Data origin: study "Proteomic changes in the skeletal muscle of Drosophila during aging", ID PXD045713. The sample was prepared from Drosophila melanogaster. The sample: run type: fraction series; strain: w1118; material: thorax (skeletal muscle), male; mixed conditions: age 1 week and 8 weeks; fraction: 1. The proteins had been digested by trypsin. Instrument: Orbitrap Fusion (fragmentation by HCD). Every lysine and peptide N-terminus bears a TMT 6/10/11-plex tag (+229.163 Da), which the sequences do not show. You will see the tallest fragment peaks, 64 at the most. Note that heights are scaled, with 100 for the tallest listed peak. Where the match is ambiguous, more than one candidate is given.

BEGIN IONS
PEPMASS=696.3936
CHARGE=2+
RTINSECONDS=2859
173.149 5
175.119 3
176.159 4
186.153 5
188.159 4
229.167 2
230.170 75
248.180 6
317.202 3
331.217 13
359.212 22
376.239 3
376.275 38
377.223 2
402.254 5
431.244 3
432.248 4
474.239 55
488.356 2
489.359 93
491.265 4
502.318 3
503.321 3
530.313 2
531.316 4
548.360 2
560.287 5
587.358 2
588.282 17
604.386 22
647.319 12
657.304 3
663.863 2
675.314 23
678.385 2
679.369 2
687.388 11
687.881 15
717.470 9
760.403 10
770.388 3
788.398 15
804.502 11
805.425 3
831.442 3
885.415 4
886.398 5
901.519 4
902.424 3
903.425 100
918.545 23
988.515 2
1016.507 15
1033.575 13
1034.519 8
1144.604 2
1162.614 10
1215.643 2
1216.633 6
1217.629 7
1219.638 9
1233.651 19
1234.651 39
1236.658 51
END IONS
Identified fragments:
230.170 tag ion
331.217 a1
359.212 b1
376.275 y1
474.239 b2
489.359 y2
560.287 a3
587.358 y3-NH3
588.282 b3
604.386 y3
647.319 a4
657.304 b4-H2O
675.314 b4
687.388 precursor-H2O(2+)
687.881 precursor-NH3(2+)
717.470 y4
760.403 a5
770.388 b5-H2O
788.398 b5
804.502 y5
885.415 b6-H2O
886.398 b6-NH3
901.519 y6-NH3
903.425 b6
918.545 y6
988.515 a7
1016.507 b7
1033.575 y7
What it could be:
- EDNSLDLK - 99%
Elemental formula: C54[13C]8H104N12[15N]2O21 | Monoisotopic mass: 1390.7710 Da | Share of listed intensity explained: 72% | Protein: Muscle-specific protein 300 kDa (Msp300, M9MRD1) | Position in protein: 5965-5972 | Organism: Drosophila melanogaster | Precursor neutral mass: 1390.773 Da